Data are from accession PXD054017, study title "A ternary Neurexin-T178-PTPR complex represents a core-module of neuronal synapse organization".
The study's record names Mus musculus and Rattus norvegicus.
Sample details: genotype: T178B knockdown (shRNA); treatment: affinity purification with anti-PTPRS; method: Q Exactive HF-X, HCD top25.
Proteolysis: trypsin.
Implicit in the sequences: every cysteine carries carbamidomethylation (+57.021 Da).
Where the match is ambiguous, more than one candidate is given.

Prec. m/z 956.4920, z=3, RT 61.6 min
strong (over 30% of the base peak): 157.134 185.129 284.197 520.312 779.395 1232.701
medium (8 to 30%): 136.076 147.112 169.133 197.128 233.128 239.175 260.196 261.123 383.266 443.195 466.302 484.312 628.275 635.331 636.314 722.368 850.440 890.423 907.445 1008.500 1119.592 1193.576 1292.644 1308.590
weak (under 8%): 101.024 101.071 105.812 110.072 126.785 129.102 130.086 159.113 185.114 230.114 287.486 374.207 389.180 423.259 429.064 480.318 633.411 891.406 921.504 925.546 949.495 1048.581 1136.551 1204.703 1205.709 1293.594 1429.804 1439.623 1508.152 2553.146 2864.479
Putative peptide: ALVVTIQEAHGLPVMDGQTQGSDPYIK
Match confidence: 0.99
Modifications: none
Chemical formula: C126H203N33O41S
Precursor mass error: +0.2 ppm
Intensity explained: 80%
Bonds covered: 19 of 26
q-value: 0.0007
From protein: Synaptotagmin-11 (Syt11, O08835)
Protein positions: 172-198
Organism: Rattus norvegicus
Observed mass: 2866.454 Da
Annotated peaks: 147.112 [y1] | 260.196 [y2] | 423.259 [y3] | 520.312 [y4] | 635.331 [y5] | 722.368 [y6] | 779.395 [y7] | 907.445 [y8] | 1008.500 [y9] | 1136.551 [y10] | 1193.576 [y11] | 1308.590 [y12] | 1439.623 [y13] | 1292.644 [y24^2] | 185.129 [b2] | 284.197 [b3] | 383.266 [b4] | 484.312 [b5] | 925.546 [b9] | 1232.701 [b12] | 129.102 [y1-H2O] | 130.086 [y1-NH3] | 890.423 [y8-NH3] | 466.302 [b5-H2O] | 157.134 [a2] | 1204.703 [a12] | 169.133 [int(PV-CO)] | 197.128 [int(PV)] | 230.114 [int(QT)] | 233.128 [int(PY-CO)] | 261.123 [int(PY)] | 374.207 [int(PYI)] | 443.195 [int(PVMD)] | 628.275 [int(PVMDGQ)] | 101.071 [Imm-Q] | 110.072 [Imm-H] | 136.076 [Imm-Y] | 1205.709 [a12 13C]